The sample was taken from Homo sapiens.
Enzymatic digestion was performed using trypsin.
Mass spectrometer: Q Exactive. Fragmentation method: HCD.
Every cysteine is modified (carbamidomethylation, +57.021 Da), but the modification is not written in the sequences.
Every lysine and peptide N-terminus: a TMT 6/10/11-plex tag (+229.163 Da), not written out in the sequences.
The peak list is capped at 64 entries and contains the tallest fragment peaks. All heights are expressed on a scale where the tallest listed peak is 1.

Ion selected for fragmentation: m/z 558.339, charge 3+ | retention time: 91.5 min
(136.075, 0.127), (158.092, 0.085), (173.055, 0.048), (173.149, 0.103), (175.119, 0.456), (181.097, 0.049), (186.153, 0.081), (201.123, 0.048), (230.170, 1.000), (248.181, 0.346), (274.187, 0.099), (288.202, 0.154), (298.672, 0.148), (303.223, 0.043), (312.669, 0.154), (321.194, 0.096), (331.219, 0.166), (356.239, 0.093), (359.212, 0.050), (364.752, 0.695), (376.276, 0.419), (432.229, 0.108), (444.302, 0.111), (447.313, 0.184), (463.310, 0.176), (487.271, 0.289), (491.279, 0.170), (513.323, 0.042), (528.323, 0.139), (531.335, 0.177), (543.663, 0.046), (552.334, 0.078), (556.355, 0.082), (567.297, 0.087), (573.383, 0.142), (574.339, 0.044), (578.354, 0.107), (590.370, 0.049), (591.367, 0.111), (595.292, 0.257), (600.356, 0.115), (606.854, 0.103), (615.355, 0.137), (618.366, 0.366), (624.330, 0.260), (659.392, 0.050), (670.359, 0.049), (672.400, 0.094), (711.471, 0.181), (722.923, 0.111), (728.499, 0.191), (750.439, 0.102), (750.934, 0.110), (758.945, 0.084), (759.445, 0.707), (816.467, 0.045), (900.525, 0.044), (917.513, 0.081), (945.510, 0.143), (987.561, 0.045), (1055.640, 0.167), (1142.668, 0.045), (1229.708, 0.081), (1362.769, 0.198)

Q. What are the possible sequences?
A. TLSSPTEPVKR
Confidence in the match: 99%

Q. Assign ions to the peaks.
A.
158.092 → y1-NH3
175.119 → y1
230.170 → cleaved tag
303.223 → a1
331.219 → b1
356.239 → y4-NH3++
364.752 → y4++
444.302 → b2
513.323 → b3-H2O
528.323 → y7++
531.335 → b3
552.334 → parent-H2O+++
590.370 → a4
600.356 → b4-H2O
615.355 → y9++
618.366 → b4
711.471 → y4-NH3
728.499 → y4
816.467 → b6
917.513 → a7
945.510 → b7
1055.640 → y7
1142.668 → y8
1229.708 → y9